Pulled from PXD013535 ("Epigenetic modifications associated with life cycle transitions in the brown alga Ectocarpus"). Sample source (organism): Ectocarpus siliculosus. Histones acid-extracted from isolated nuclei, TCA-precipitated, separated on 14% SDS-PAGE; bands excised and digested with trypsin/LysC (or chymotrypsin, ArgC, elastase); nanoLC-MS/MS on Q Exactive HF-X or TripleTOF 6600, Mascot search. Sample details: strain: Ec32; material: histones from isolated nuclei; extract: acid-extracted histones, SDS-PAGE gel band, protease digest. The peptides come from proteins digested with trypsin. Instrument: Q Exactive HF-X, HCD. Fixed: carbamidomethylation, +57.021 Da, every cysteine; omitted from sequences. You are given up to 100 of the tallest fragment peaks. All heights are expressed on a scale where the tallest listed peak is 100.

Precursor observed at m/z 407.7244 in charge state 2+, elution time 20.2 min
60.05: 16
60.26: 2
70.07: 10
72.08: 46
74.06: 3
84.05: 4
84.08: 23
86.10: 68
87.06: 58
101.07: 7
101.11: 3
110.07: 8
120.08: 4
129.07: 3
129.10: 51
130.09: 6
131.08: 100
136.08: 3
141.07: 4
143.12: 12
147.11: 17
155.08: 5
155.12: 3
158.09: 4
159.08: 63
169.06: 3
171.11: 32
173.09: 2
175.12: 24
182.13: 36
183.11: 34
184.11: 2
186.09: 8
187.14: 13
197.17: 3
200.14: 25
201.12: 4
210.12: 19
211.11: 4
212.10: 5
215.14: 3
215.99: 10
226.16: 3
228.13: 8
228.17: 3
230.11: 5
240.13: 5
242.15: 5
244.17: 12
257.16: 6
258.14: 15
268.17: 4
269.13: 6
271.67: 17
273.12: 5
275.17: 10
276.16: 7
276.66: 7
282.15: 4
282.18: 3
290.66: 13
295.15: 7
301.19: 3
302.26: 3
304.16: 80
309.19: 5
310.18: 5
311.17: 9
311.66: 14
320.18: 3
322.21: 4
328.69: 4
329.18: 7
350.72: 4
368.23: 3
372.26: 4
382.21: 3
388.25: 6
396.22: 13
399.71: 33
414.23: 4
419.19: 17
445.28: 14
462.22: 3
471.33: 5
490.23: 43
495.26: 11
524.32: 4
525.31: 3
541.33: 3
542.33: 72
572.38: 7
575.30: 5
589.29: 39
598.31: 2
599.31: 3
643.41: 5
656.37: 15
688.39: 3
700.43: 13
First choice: SANPGLQK
Assignment confidence: 0.99
Mods: none; Elemental formula: C34H59N11O12; Calculated mass: 813.4345 Da; Source protein: Nitrite transporter NAR1 (NAR1:2, D8LSE1); Location: 126-133; Taxon: Ectocarpus siliculosus; Order not shown by the fragments: S1-A2
Fragment assignments:
ion	m/z
y1	147.11
y2	275.17
y3	388.25
y4	445.28
y5	542.33
y5^2	271.67
y6	656.37
y6^2	328.69
b2	159.08
b3	273.12
y1-18	129.10
y1-17	130.09
y2-18	257.16
y2-17	258.14
y6-17^2	320.18
b2-18	141.07
a1	60.05
a2	131.08
int. PGL	268.17
int. NPG	269.13
int. NPGL	382.21
int. PGLQ	396.22
imm(P)	70.07
imm(Q-17)	84.05
imm(K-17)	84.08
imm(L/I)	86.10
imm(N)	87.06
imm(Q)	101.07
imm(K)	101.11